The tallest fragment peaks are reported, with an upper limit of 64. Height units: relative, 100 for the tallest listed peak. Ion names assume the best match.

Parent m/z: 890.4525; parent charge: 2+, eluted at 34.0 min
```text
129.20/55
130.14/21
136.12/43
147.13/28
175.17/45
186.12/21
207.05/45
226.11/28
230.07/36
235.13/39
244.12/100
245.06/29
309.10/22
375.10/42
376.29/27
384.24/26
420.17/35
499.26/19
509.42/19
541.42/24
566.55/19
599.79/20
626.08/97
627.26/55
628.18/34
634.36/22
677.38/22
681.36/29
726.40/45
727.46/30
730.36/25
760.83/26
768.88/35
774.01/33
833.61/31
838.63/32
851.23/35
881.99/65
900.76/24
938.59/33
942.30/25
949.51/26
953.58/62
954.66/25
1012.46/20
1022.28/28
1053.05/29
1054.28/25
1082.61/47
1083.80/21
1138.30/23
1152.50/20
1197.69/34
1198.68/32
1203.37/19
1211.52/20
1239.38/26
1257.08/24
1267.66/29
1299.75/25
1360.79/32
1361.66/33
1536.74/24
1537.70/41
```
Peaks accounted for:
147.13,y1 +K
244.12,y2 +P
499.26,y4 +RV
726.40,y6 +VQ
953.58,y8 +NL
1082.61,y9 +E
1197.69,y10 +D
599.79,y10++
1360.79,y11 +Y
235.13,b2 +AY
420.17,b4 +GQ
1536.74,b13
768.88,b13++
226.11,y2-H2O
207.05,a2
681.36,b6-NH3 or y11++
136.12,immonium Y
954.66,y8 13C
1083.80,y9 13C
1198.68,y10 13C
1361.66,y11 13C
Peptide: AYGQYDENLVQRVPK
Match confidence: firm, 99%
Also possible: -
Mods: none; Elemental formula: C79H122N22O25; Theoretical neutral mass: 1778.8951 Da; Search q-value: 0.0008; Order not shown by the fragments: A1-Y2, G3-Q4, N8-L9, V10-Q11, R12-V13

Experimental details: For digestion, trypsin was used. The instrument in this experiment was Orbitrap Fusion; ions were fragmented by HCD. Fragment masses are of low resolution, good to about 0.5 m/z.